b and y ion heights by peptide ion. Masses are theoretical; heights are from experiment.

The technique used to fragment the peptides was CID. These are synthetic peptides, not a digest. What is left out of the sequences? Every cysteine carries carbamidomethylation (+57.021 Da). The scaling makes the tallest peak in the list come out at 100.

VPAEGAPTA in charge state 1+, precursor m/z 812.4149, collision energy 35
mz[268.1656] = 1 b3 / mz[288.1554] = 11 y3 / mz[359.1925] = 2 y4 / mz[397.2082] = 7 b4 / mz[416.2140] = 1 y5 / mz[454.2296] = 5 b5 / mz[525.2667] = 100 b6 / mz[545.2566] = 5 y6 / mz[616.2937] = 4 y7 / mz[622.3195] = 3 b7 /
mz[713.3464] = 11 y8 / mz[723.3672] = 11 b8

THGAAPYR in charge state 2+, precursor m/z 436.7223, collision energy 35
mz[175.1190] = 3 y1 / mz[184.0899] = 1 b4++ / mz[219.6084] = 1 b5++ / mz[239.1139] = 51 b2 / mz[268.1348] = 1 b6++ / mz[289.1583] = 1 y5++ / mz[296.1353] = 6 b3 / mz[317.6690] = 1 y6++ / mz[338.1823] = 1 y2 / mz[367.1725] = 5 b4 /
mz[386.1985] = 25 y7++ / mz[438.2096] = 1 b5 / mz[506.2722] = 7 y4 / mz[535.2623] = 1 b6 / mz[577.3093] = 7 y5 / mz[634.3307] = 100 y6 / mz[698.3256] = 2 b7 / mz[771.3896] = 1 y7

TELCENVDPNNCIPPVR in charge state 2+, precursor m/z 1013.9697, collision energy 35
mz[344.1816] = 1 b3 / mz[371.2401] = 2 y3 / mz[468.2929] = 100 y4 / mz[485.2504] = 1 y8++ / mz[504.2122] = 2 b4 / mz[581.3770] = 4 y5 / mz[591.2902] = 1 y10++ / mz[633.2549] = 3 b5 / mz[741.4076] = 6 y6 / mz[747.2978] = 4 b6 /
mz[762.3672] = 1 y13++ / mz[842.3825] = 7 y14++ / mz[846.3662] = 27 b7 / mz[855.4506] = 7 y7 / mz[898.9246] = 14 y15++ / mz[961.3931] = 44 b8 / mz[963.4459] = 2 y16++ / mz[969.4935] = 4 y8 / mz[1058.4459] = 1 b9 / mz[1066.5463] = 77 y9 /
mz[1172.4888] = 3 b10 / mz[1181.5731] = 59 y10 / mz[1280.6416] = 8 y11 / mz[1286.5317] = 4 b11 / mz[1394.6846] = 8 y12 / mz[1446.5624] = 3 b12 / mz[1523.7271] = 4 y13 / mz[1559.6465] = 69 b13 / mz[1656.6992] = 2 b14 / mz[1683.7578] = 1 y14 /
mz[1753.7520] = 1 b15 / mz[1852.8204] = 10 b16

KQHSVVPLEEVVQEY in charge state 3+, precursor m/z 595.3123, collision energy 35
mz[182.0812] = 5 y1 / mz[241.1295] = 1 b4++ / mz[257.1608] = 1 b2 / mz[290.6637] = 1 b5++ / mz[311.1237] = 5 y2 / mz[340.1979] = 4 b6++ / mz[388.7243] = 1 b7++ / mz[394.2197] = 1 b3 / mz[439.1823] = 4 y3 / mz[445.2664] = 1 b8++ /
mz[481.2518] = 3 b4 / mz[509.7876] = 2 b9++ / mz[538.2507] = 3 y4 / mz[574.3090] = 4 b10++ / mz[580.3202] = 3 b5 / mz[623.8431] = 13 b11++ / mz[637.3192] = 1 y5 / mz[673.3774] = 19 b12++ / mz[679.3886] = 2 b6 / mz[737.4066] = 60 b13++ /
mz[764.3881] = 1 y13++ / mz[766.3618] = 1 y6 / mz[776.4413] = 1 b7 / mz[801.9279] = 100 b14++ / mz[828.4174] = 1 y14++ / mz[889.5254] = 1 b8 / mz[895.4044] = 1 y7 / mz[1008.4884] = 1 y8 / mz[1018.5680] = 1 b9 / mz[1105.5411] = 1 y9 /
mz[1147.6106] = 1 b10 / mz[1204.6096] = 1 y10 / mz[1345.7474] = 1 b12

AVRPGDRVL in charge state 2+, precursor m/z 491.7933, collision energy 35
mz[171.1128] = 7 b2 / mz[231.1703] = 3 y2 / mz[241.1477] = 1 b5++ / mz[298.6612] = 1 b6++ / mz[327.2139] = 35 b3 / mz[328.6899] = 8 y6++ / mz[376.7117] = 59 b7++ / mz[387.2714] = 76 y3 / mz[406.7405] = 7 y7++ / mz[424.2667] = 2 b4 /
mz[426.2459] = 37 b8++ / mz[456.2747] = 6 y8++ / mz[481.2881] = 1 b5 / mz[502.2984] = 1 y4 / mz[559.3198] = 4 y5 / mz[596.3151] = 75 b6 / mz[656.3726] = 100 y6 / mz[752.4162] = 2 b7 / mz[812.4737] = 1 y7 / mz[851.4846] = 2 b8

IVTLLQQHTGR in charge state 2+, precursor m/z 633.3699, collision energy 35
mz[213.1598] = 9 b2 / mz[232.1404] = 11 y2 / mz[299.6564] = 1 y5++ / mz[314.2074] = 17 b3 / mz[333.1881] = 25 y3 / mz[363.6857] = 2 y6++ / mz[420.2278] = 15 y7++ / mz[427.2915] = 17 b4 / mz[467.2794] = 1 b8++ / mz[470.2470] = 45 y4 /
mz[476.7698] = 27 y8++ / mz[527.2936] = 100 y9++ / mz[540.3755] = 14 b5 / mz[546.3140] = 2 b10++ / mz[576.8278] = 25 y10++ / mz[598.3056] = 50 y5 / mz[668.4341] = 6 b6 / mz[726.3641] = 94 y6 / mz[796.4927] = 9 b7 / mz[839.4482] = 73 y7 /
mz[933.5516] = 16 b8 / mz[952.5323] = 19 y8 / mz[1034.5994] = 13 b9 / mz[1053.5800] = 46 y9 / mz[1091.6207] = 4 b10 / mz[1152.6484] = 1 y10

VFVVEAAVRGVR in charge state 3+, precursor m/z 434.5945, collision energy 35
mz[175.1190] = 1 y1 / mz[244.1586] = 1 y4++ / mz[247.1441] = 13 b2 / mz[274.1874] = 1 y2 / mz[293.6928] = 1 y5++ / mz[329.2114] = 1 y6++ / mz[331.2088] = 1 y3 / mz[346.2125] = 3 b3 / mz[364.7299] = 2 y7++ / mz[429.2512] = 3 y8++ /
mz[445.2809] = 1 b4 / mz[478.7854] = 23 y9++ / mz[486.2873] = 1 b9++ / mz[487.3099] = 1 y4 / mz[514.7980] = 1 b10++ / mz[528.3196] = 100 y10++ / mz[564.3322] = 1 b11++ / mz[574.3235] = 1 b5 / mz[586.3784] = 1 y5 / mz[601.8538] = 9 y11++ /
mz[645.3607] = 1 b6 / mz[657.4155] = 1 y6 / mz[716.3978] = 1 b7

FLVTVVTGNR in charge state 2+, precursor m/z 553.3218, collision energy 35
mz[175.1190] = 9 y1 / mz[261.1598] = 41 b2 / mz[289.1619] = 7 y2 / mz[323.1876] = 3 y6++ / mz[346.1833] = 39 y3 / mz[360.2282] = 17 b3 / mz[423.2456] = 12 y8++ / mz[447.2310] = 33 y4 / mz[461.2758] = 24 b4 / mz[479.7876] = 8 y9++ /
mz[546.2994] = 97 y5 / mz[560.3442] = 9 b5 / mz[645.3679] = 18 y6 / mz[659.4127] = 20 b6 / mz[746.4155] = 45 y7 / mz[760.4603] = 20 b7 / mz[817.4818] = 13 b8 / mz[845.4839] = 100 y8 / mz[931.5247] = 5 b9 / mz[958.5680] = 14 y9

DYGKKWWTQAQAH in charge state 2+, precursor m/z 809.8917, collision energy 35
mz[227.1139] = 1 y2 / mz[279.0975] = 1 b2 / mz[328.1616] = 1 y6++ / mz[336.1190] = 1 b3 / mz[355.1725] = 4 y3 / mz[389.6978] = 1 b6++ / mz[421.2012] = 1 y7++ / mz[426.2096] = 5 y4 / mz[464.2140] = 3 b4 / mz[514.2408] = 1 y8++ /
mz[533.2612] = 1 b8++ / mz[554.2681] = 3 y5 / mz[578.2883] = 3 y9++ / mz[592.3090] = 8 b5 / mz[597.2905] = 1 b9++ / mz[632.8091] = 2 b10++ / mz[642.3358] = 5 y10++ / mz[655.3158] = 21 y6 / mz[670.8466] = 9 y11++ / mz[696.8384] = 9 b11++ /
mz[732.3569] = 17 b12++ / mz[752.3782] = 100 y12++ / mz[778.3882] = 23 b6 / mz[841.3951] = 22 y7 / mz[964.4676] = 12 b7 / mz[1027.4745] = 36 y8 / mz[1065.5153] = 4 b8 / mz[1155.5695] = 22 y9 / mz[1193.5739] = 6 b9 / mz[1264.6110] = 8 b10 /
mz[1283.6643] = 1 y10 / mz[1340.6858] = 1 y11 / mz[1392.6696] = 13 b11 / mz[1463.7067] = 22 b12

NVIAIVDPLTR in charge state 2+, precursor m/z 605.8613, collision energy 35
mz[175.1190] = 2 y1 / mz[214.1186] = 20 b2 / mz[276.1666] = 3 y2 / mz[327.2027] = 48 b3 / mz[350.7030] = 1 y6++ / mz[389.2507] = 2 y3 / mz[398.2398] = 53 b4 / mz[407.2451] = 2 y7++ / mz[486.3035] = 100 y4 / mz[499.3057] = 35 y9++ /
mz[511.3239] = 63 b5 / mz[601.3304] = 1 y5 / mz[610.3923] = 3 b6 / mz[700.3988] = 90 y6 / mz[725.4192] = 18 b7 / mz[813.4828] = 57 y7 / mz[822.4720] = 1 b8 / mz[884.5200] = 76 y8 / mz[935.5560] = 2 b9 / mz[997.6041] = 44 y9 /
mz[1036.6038] = 3 b10